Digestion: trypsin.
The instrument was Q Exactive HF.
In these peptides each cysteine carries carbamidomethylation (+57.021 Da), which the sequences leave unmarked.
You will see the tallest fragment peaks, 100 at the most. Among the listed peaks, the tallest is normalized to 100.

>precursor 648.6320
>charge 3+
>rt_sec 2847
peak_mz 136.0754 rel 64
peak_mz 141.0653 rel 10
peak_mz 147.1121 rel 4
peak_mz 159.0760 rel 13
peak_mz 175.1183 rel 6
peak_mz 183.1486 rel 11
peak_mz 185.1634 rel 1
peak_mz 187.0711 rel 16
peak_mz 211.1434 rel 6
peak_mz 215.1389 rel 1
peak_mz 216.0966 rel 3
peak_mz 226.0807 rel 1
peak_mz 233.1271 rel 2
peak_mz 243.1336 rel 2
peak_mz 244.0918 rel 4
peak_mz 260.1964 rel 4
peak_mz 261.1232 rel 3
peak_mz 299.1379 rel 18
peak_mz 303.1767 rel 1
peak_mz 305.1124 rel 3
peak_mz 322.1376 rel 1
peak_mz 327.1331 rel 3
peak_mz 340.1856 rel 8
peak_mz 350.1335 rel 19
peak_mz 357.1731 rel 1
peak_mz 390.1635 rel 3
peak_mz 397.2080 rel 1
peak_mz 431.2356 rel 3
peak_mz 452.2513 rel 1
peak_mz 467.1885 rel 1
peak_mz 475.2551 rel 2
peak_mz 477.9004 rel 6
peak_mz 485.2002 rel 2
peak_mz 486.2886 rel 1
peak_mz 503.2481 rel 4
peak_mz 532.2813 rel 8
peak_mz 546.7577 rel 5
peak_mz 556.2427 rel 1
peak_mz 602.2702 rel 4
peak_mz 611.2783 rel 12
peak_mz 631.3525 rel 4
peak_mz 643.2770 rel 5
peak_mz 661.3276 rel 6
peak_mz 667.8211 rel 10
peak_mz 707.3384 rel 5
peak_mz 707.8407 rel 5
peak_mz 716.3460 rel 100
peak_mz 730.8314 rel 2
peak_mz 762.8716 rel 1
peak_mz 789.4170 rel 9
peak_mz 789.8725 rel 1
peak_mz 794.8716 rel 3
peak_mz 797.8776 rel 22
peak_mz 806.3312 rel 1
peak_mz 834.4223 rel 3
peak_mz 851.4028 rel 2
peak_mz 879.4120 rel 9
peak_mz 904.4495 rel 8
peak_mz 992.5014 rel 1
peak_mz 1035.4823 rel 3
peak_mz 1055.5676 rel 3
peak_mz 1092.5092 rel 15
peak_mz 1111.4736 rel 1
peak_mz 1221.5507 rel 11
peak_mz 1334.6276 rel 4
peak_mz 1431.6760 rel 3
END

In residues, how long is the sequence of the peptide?
Peptide length = 16 residues.

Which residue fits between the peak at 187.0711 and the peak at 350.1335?
The separation is 163.0624, consistent with tyrosine (Y) at residue mass 163.0633.

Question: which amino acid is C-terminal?
R, that is, arginine.

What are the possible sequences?
* GEYYPLEGMDKETQQR (firm)

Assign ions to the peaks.
  716.3460 y12^2
  136.0754 Imm-Y
  797.8776 y13^2
  350.1335 b3
  299.1379 internal YY-28
  187.0711 b2
  1092.5092 y9
  159.0760 a2
  611.2783 y10^2
  1221.5507 y10
  183.1486 internal PL-28
  667.8211 y11^2
  879.4120 y14^2
  789.4170 y6
  340.1856 internal PLE
  904.4495 y7
  532.2813 y4
  661.3276 y5
  211.1434 internal PL
  175.1183 y1
  546.7577 y9^2
  643.2770 internal PLEGMD
  707.8407 y12-17^2
  707.3384 y12-18^2
  503.2481 internal YPLE
  602.2702 y10-18^2
  1334.6276 y11
  261.1232 internal YP
  1035.4823 y8
  327.1331 internal YY
  1431.6760 y12
  431.2356 y3
  243.1336 internal LE
  233.1271 internal YP-28
  397.2080 internal PLEG
  322.1376 a3
  215.1389 internal LE-28
  303.1767 y2